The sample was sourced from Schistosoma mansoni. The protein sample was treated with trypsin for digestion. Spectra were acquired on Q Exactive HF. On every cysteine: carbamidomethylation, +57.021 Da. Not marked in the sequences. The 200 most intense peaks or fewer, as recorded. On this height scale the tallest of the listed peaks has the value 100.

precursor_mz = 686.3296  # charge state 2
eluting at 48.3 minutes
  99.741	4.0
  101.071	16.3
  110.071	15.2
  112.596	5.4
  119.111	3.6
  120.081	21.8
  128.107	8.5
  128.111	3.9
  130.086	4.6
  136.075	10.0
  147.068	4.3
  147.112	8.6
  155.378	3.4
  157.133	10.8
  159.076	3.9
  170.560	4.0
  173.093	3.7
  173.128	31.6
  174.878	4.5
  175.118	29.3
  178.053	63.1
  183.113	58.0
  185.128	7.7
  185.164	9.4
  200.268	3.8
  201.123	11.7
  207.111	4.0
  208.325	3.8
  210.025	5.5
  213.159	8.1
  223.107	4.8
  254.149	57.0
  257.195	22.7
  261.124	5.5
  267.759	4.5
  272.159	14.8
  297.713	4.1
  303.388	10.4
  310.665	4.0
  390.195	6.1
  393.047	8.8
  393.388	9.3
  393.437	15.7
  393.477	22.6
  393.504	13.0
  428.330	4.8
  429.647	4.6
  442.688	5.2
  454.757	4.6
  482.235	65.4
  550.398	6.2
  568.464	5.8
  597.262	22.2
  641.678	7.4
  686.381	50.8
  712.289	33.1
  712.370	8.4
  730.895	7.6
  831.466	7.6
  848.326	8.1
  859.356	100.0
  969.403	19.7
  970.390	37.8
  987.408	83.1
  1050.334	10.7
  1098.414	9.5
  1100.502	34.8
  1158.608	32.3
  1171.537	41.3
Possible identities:
- VTALQFDDSGYR: 99%
Modified residues: none
Molecular formula: C60H90N16O21
Theoretical neutral mass: 1370.6466 Da
Precursor error: -1.5 ppm
Matched intensity: 60%
Backbone bonds with an ion: 8 of 11
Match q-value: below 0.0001
Peak annotations: 175.118 (y(1)); 482.235 (y(4)); 597.262 (y(5)); 712.289 (y(6)); 859.356 (y(7)); 987.408 (y(8)); 1100.502 (y(9)); 1171.537 (y(10)); 201.123 (b(2)); 272.159 (b(3)); 969.403 (y(8)-H2O); 970.390 (y(8)-NH3); 183.113 (b(2)-H2O); 254.149 (b(3)-H2O); 173.128 (a(2)); 157.133 (internal-AL-CO); 173.093 (internal-TA); 185.128 (internal-AL); 101.071 (imm(Q)); 120.081 (imm(F)); 136.075 (imm(Y))